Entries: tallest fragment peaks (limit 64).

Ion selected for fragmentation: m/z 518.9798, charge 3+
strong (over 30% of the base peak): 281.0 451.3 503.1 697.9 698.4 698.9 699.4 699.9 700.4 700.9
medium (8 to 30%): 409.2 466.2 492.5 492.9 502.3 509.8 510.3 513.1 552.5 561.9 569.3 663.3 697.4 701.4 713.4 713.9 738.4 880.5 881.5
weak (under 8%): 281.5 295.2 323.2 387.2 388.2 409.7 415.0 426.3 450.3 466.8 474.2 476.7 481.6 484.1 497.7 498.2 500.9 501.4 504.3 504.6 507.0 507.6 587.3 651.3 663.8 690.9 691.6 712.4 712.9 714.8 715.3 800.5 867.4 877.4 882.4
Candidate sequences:
#1 (+304.21)-QRVEWTK(+304.21) - 0.90
Modified residues: a TMTpro tag on the N-terminus and a TMTpro tag on K7; Chemical formula: C58[13C]14H117N15[15N]4O18; Monoisotopic mass: 1553.9175 Da; Precursor mass error: +0.0 ppm; Share of listed intensity explained: 12%; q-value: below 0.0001; Organism: Streptomyces formicae
Peak assignments:
y1: 451.3
y2: 552.5
y3: 738.4
y4: 867.4
y6^2: 561.9
b4^2: 409.2
b5^2: 502.3
precursor-H2O^3: 513.1

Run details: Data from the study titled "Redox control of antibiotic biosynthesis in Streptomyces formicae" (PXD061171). The biological material was derived from Streptomyces formicae. Sample details: material: whole-cell biomass; medium: SFM agar; time: 5 days growth. The enzyme used for digestion was trypsin. Peptides were fragmented with CID and the spectra were recorded on Orbitrap Eclipse. Fragments were measured at unit resolution, so match them within 0.5 m/z.